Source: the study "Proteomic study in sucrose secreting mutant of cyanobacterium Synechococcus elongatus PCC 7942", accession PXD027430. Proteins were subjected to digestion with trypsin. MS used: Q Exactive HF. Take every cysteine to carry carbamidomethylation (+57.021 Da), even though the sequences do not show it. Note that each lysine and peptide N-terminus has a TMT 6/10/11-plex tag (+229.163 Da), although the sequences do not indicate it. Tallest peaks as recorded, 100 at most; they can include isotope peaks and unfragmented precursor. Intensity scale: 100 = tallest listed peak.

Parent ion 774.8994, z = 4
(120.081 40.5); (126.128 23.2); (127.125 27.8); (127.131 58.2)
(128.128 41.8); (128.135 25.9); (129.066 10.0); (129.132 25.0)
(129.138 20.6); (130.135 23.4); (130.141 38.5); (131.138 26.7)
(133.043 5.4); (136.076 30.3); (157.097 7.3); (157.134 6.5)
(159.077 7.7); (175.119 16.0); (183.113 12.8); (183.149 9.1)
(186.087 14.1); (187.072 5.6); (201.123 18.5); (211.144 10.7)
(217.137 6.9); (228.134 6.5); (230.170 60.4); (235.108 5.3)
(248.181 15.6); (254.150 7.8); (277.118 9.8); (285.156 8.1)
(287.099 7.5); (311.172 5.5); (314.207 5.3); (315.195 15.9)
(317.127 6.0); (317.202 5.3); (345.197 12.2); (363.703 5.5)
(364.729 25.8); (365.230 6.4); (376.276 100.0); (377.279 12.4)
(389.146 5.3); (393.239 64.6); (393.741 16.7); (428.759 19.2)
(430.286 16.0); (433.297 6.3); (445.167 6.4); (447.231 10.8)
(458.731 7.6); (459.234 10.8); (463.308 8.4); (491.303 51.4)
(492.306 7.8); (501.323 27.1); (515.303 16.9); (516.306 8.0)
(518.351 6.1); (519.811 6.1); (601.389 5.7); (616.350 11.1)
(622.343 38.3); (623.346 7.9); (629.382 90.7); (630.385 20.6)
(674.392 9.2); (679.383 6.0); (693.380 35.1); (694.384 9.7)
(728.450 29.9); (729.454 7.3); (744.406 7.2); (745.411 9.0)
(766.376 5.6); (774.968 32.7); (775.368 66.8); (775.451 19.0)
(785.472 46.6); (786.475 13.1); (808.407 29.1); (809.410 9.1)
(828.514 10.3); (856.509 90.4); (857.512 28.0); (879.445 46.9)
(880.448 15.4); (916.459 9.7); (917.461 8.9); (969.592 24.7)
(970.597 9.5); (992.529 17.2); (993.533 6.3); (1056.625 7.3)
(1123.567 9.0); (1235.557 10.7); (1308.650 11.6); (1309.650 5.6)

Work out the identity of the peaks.
376.276 is y1 +K, 491.303 is y2 +D, 622.343 is y3 +M, 693.380 is y4 +A, 808.407 is y5 +D, 879.445 is y6 +A, 992.529 is y7 +I, 1123.567 is y8 +M, 1308.650 is y10 +GQ, 317.202 is b1 +S, 430.286 is b2 +I, 501.323 is b3 +A, 629.382 is b4 +Q, 728.450 is b5 +V, 785.472 is b6 +G, 856.509 is b7 +A, 969.592 is b8 +I, 1056.625 is b9 +S, 601.389 is a4, 828.514 is a7, 129.066 is int GA, 157.097 is int VG, 159.077 is int SA, 183.113 is int IS-H2O, 186.087 is int GQ, 187.072 is int AD, 201.123 is int IS, 228.134 is int QV, 277.118 is int FE, 285.156 is int QVG, 287.099 is int GND, 317.127 is int GQM, 389.146 is int ADAM, 120.081 is imm F, 230.170 is cleaved tag, 126.128 is reporter, 127.125 is reporter, 127.131 is reporter, 128.128 is reporter, 128.135 is reporter, 129.132 is reporter, 129.138 is reporter, 130.135 is reporter, 130.141 is reporter, 131.138 is reporter, 377.279 is y1 13C, 492.306 is y2 13C, 623.346 is y3 13C, 630.385 is b4 13C, 694.384 is y4 13C, 729.454 is b5 13C, 786.475 is b6 13C, 809.410 is y5 13C, 857.512 is b7 13C, 880.448 is y6 13C, 970.597 is b8 13C, 993.533 is y7 13C, 1309.650 is y10 13C

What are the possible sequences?
SIAQVGAISAGNDFEVGQMIADAMDK, 0.99

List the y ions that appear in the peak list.
y1, y2, y3, y4, y5, y6, y7, y8 and y10.